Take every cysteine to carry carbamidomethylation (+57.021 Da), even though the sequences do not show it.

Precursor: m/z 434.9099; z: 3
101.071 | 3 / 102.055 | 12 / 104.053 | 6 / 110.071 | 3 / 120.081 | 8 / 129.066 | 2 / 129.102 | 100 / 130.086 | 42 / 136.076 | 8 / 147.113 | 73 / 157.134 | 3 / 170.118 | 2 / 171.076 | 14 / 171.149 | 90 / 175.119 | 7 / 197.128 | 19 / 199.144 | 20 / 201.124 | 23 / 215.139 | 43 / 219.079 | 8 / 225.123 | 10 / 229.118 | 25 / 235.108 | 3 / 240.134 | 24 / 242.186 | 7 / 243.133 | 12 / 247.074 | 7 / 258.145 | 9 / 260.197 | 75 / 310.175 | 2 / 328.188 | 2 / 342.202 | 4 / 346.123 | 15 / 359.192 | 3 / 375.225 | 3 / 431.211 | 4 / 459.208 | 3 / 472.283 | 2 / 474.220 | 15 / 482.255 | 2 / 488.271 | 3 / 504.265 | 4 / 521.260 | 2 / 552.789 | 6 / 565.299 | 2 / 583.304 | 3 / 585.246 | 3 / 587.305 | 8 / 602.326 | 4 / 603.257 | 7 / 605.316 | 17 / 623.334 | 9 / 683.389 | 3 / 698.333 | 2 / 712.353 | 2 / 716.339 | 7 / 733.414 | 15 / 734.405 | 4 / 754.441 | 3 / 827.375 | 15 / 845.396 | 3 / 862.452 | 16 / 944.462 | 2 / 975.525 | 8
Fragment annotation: 147.113 is y1, 260.197 is y2, 375.225 is y3, 504.265 is y4, 605.316 is y5, 733.414 is y6, 862.452 is y7, 975.525 is y8, 488.271 is y8^2, 552.789 is y9^2, 602.326 is y10^2, 199.144 is b2, 328.188 is b3, 129.102 is y1-H2O, 130.086 is y1-NH3, 242.186 is y2-H2O, 587.305 is y5-H2O, 310.175 is b3-H2O, 171.149 is a2, 201.124 is int. VE-CO, 215.139 is int. EL-CO, 225.123 is int. EL-H2O, 229.118 is int. VE, 240.134 is int. EK-H2O, 243.133 is int. EL, 258.145 is int. EK, 342.202 is int. VEL, 346.123 is int. TED, 359.192 is int. EKT, 459.208 is int. TEDI, 474.220 is int. KTED, 102.055 is Imm-E
Plausible peptides: {"VVELEKTEDIK": "99%"}
Formula: C57H99N13O21; Observed mass: 1301.708 Da; Stretches of unproven order: none

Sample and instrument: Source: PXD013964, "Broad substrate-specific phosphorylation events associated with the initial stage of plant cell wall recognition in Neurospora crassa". Material from Neurospora crassa was analysed. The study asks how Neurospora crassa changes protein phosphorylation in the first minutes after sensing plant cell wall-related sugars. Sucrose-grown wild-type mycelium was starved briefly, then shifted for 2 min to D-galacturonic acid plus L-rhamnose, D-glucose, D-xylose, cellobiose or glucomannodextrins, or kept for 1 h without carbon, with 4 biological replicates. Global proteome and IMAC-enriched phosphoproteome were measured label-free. Sample details: strain: FGSC 2489; genotype: wild type; medium: Vogel's salts, pre-grown on 2% sucrose; treatment: glucomannodextrins; dose: 2 mM; time: 2 minute. Digestion of the proteins employed trypsin. Data acquired on Q Exactive.